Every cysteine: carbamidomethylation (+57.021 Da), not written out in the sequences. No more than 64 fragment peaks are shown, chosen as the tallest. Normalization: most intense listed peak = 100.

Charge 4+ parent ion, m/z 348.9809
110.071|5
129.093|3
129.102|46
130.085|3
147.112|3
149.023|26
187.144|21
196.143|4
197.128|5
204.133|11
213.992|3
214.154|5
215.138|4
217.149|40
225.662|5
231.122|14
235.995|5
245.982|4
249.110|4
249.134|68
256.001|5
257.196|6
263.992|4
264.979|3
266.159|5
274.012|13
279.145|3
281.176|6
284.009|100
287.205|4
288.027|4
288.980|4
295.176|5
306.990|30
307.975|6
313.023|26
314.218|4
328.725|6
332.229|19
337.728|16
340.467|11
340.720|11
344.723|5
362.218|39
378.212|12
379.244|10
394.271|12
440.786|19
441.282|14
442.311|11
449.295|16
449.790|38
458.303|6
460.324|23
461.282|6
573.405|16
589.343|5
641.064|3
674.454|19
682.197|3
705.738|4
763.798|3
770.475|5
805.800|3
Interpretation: KHLVQITIKKGK
Probability: 0.99
Modifications: none
Elemental formula: C64H117N19O15
Calculated mass: 1391.8977 Da
Protein match: Translation initiation factor IF-3, mitochondrial (MTIF3, Q9H2K0)
Residues: 186-197
Observed mass: 1391.894 Da
Labelled peaks:
m/z 147.11: y(1)
m/z 204.13: y(2)
m/z 332.23: y(3)
m/z 460.32: y(4)
m/z 573.41: y(5)
m/z 287.21: y(5)^2
m/z 674.45: y(6)
m/z 337.73: y(6)^2
m/z 394.27: y(7)^2
m/z 458.30: y(8)^2
m/z 266.16: b(2)
m/z 379.24: b(3)
m/z 129.10: y(1)-H2O
m/z 130.09: y(1)-NH3
m/z 314.22: y(3)-H2O
m/z 442.31: y(4)-H2O
m/z 328.73: y(6)-H2O^2
m/z 449.30: y(8)-H2O^2
m/z 449.79: y(8)-NH3^2
m/z 249.13: b(2)-NH3
m/z 362.22: b(3)-NH3
m/z 461.28: b(4)-NH3
m/z 589.34: b(5)-NH3
m/z 295.18: b(5)-NH3^2
m/z 344.72: precursor-NH3^4
m/z 187.14: int. IT-CO
m/z 197.13: int. IT-H2O
m/z 215.14: int. IT
m/z 257.20: int. KK
m/z 110.07: H immonium

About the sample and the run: In terms of species, the sample is from Homo sapiens. Proteins were digested with trypsin. MS/MS fragmentation: HCD.